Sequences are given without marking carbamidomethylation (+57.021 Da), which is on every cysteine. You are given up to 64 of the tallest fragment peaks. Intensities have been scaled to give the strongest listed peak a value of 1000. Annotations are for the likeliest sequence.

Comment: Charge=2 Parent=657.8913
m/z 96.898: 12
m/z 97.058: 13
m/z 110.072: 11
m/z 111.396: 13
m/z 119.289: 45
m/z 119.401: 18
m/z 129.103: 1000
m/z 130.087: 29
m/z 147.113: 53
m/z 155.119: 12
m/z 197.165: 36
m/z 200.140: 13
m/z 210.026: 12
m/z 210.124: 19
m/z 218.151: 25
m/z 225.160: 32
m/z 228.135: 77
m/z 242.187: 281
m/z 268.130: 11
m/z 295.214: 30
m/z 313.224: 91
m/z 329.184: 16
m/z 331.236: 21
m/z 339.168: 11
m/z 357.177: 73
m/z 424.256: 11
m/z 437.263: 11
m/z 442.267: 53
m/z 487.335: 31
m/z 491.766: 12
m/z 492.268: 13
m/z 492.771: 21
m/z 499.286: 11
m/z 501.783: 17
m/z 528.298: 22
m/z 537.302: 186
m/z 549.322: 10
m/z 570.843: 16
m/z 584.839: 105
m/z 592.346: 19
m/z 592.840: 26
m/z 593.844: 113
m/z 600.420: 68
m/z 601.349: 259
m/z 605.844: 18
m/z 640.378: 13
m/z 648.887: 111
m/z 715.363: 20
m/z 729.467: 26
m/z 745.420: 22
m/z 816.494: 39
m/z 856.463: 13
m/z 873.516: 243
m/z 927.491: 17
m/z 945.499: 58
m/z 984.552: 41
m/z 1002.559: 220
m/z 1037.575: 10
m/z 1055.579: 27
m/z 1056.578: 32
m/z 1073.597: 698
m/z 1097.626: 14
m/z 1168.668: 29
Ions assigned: y1-H2O at 129.103 | y1-NH3 at 130.087 | y1 at 147.113 | y2-H2O at 200.140 | y2 at 218.151 | b2-NH3 at 225.160 | b2 at 242.187 | b3-H2O at 295.214 | b3 at 313.224 | internal-KAE at 329.184 | y3 at 331.236 | b4-H2O at 424.256 | y8 2+ at 437.263 | b4 at 442.267 | y4 at 487.335 | b5 at 499.286 | y9 2+ at 501.783 | y10-H2O 2+ at 528.298 | y10 2+ at 537.302 | b10 2+ at 549.322 | b11 2+ at 584.839 | y11-H2O 2+ at 592.346 | y11-NH3 2+ at 592.840 | y5 at 600.420 | y11 2+ at 601.349 | precursor-H2O 2+ at 648.887 | b7 at 715.363 | y6 at 729.467 | y7 at 816.494 | y8 at 873.516 | b9 at 984.552 | y9 at 1002.559 | y10-H2O at 1055.579 | y10-NH3 at 1056.578 | y10 at 1073.597 | b10 at 1097.626 | b11 at 1168.668
Call: LKAEGSEIRLAK
Conf.: 99%
Molecular formula: C57H103N17O18 | Precursor mass error: +1.0 ppm | Matched intensity: 85% | Backbone bonds with an ion: 11 of 11 | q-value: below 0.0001 | Species: Mus musculus | Measured neutral mass: 1313.768 Da | Residues the ladder does not order: none

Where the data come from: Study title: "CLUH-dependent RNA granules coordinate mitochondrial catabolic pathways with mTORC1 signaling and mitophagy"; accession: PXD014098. Sample organism: Mus musculus. Proteolysis was carried out with trypsin. Instrument: Q Exactive; fragmentation: HCD.